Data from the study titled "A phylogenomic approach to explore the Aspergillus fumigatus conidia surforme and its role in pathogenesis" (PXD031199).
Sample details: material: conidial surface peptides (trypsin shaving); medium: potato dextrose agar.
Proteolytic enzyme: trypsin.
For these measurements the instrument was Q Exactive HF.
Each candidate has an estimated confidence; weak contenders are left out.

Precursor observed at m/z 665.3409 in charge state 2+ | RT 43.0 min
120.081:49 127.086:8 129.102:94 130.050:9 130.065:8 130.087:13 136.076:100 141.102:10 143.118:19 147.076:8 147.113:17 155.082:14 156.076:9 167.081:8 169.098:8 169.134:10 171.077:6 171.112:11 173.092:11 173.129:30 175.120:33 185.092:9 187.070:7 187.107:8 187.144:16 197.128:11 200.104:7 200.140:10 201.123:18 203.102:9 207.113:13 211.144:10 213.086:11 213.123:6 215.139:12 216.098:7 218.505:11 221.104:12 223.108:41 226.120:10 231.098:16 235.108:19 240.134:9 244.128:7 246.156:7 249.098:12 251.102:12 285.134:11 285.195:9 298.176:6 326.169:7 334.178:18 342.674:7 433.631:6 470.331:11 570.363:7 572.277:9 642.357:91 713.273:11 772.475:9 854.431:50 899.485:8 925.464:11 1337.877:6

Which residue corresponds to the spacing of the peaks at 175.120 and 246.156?
Gap 71.036: alanine (A), residue mass 71.037.

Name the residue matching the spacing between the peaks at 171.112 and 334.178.
That is a gap of 163.066, so it matches tyrosine (Y) (residue mass 163.063).

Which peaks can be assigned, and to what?
imm. Y 136.08
a2+ 143.12
b2+ 171.11
y1+ 175.12
internal-AAP 240.13
y2+ 246.16
internal-PVE 326.17
b3+ 334.18
y6+ 642.36
y8+ 854.43
y9+ 925.46

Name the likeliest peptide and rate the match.
1. GIYAAPDPVEAAR	confident, 99%

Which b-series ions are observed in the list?
b2 and b3.

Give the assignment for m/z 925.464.
For m/z 925.464, the assignment is y9+: the last 9 residues (APDPVEAAR), charge 1+.

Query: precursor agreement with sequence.
Calculation gives m/z 665.3435, hence an error of -3.9 ppm.